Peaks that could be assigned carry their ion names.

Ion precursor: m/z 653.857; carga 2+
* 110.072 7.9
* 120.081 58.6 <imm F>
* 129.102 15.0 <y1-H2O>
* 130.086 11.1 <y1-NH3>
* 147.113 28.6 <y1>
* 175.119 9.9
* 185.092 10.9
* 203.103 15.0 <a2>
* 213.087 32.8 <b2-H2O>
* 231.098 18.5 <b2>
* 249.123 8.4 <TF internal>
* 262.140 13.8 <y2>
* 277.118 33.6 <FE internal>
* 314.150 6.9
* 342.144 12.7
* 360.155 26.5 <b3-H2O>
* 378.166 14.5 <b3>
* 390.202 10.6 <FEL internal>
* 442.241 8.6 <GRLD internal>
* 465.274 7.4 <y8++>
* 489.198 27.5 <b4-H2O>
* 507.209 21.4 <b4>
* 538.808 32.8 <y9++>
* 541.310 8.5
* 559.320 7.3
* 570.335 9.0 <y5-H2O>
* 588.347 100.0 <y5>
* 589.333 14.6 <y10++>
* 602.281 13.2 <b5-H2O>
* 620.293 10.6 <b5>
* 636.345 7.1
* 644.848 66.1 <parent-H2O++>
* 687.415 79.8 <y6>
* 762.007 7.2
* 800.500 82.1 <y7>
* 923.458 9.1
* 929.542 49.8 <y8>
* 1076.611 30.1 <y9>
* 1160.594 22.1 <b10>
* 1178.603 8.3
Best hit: ETFELVGRLDK (prob. 0.99)
Formula: C58H95N15O19 | Calculated mass: 1305.6929 Da | Share of listed intensity explained: 90% | Backbone bonds with an ion: 8 of 10 | Measured neutral mass: 1305.699 Da

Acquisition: Sample organism: Homo sapiens. Enzyme used for proteolysis: trypsin. Precursor fragmentation: HCD.